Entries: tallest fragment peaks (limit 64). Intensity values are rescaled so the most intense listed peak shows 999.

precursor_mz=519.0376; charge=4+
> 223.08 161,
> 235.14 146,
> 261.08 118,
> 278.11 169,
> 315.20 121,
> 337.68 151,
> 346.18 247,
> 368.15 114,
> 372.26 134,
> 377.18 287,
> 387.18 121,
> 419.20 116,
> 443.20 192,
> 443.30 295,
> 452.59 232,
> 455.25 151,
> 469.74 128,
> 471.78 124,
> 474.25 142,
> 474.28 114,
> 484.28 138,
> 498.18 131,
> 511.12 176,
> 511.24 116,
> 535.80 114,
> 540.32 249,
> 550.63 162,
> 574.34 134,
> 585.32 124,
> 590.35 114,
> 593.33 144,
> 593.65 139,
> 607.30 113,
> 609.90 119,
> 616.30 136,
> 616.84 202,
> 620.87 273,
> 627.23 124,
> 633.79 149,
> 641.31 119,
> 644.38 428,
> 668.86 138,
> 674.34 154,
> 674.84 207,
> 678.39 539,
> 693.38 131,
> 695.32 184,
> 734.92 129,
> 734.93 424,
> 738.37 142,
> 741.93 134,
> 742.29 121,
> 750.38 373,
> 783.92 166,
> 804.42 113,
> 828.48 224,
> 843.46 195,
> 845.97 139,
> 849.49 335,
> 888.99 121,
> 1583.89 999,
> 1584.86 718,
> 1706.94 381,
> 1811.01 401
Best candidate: VYNLDIN[+0.9840]GLKNALSNAPKK
Certainty: very strong, 98%
PTMs: deamidation on N7; Chemical formula: C92H153N25O29; Bonds covered: 11 of 18; Precursor neutral mass: 2072.121 Da; Order not shown by the fragments: V1-Y2, G8-K10, A12-L13, S14-N15, P17-K19
Explained peaks: 235.14: a2, 372.26: y3, 377.18: b3, 443.30: y4, 452.59: y13^3+, 471.78: y9^2+, 540.32: y5-NH3, 620.87: y12^2+, 644.38: y6, 678.39: y13^2+, 734.93: y14^2+, 750.38: b14-NH3^2+, 783.92: y15-NH3^2+, 828.48: y8, 1583.89: y15, 1811.01: y17

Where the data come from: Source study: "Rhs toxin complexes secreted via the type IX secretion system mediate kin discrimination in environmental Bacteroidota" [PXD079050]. The sample is from Chryseobacterium nematophagum. Sample details: material: culture supernatant (secreted proteins); genotype: wild type; time: overnight culture; extract: TCA precipitation. The proteins had been digested by trypsin. MS instrument: timsTOF HT.